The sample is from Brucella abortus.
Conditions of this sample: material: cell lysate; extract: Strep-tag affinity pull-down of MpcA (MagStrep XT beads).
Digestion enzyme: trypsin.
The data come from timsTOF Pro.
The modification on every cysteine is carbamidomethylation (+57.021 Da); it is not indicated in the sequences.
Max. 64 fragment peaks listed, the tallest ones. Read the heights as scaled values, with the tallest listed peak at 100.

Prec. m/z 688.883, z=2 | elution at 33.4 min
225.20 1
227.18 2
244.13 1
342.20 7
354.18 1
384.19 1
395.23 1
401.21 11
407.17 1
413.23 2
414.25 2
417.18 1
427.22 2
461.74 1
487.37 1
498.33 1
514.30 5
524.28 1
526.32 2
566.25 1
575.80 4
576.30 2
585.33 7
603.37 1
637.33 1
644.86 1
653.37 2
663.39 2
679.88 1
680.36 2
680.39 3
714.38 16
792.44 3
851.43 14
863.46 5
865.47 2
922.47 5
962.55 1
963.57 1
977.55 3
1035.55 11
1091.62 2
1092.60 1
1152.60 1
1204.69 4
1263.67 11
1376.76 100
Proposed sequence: ILDLAHEALPER (99%)
Mods: none | Molecular formula: C61H101N17O19 | Calculated mass: 1375.7460 Da | Intensity explained: 84% | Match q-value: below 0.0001 | Source protein: Cytoplasmic protein (BruAb2_0443, Q578R7) | Residues: 70-81 | Protein's organism: Brucella abortus | Order not shown by the fragments: P10-R12
Fragment annotation: [(227.18, "b2+"), (342.20, "b3+"), (384.19, "y3-NH3+"), (401.21, "y3+"), (461.74, "y8++"), (498.33, "a5+"), (514.30, "y4+"), (526.32, "b5+"), (575.80, "y10++"), (585.33, "y5+"), (663.39, "b6+"), (679.88, "p-H2O++"), (680.36, "p-NH3++"), (714.38, "y6+"), (792.44, "b7+"), (851.43, "y7+"), (863.46, "b8+"), (922.47, "y8+"), (1035.55, "y9+"), (1263.67, "y11+"), (1376.76, "p+")]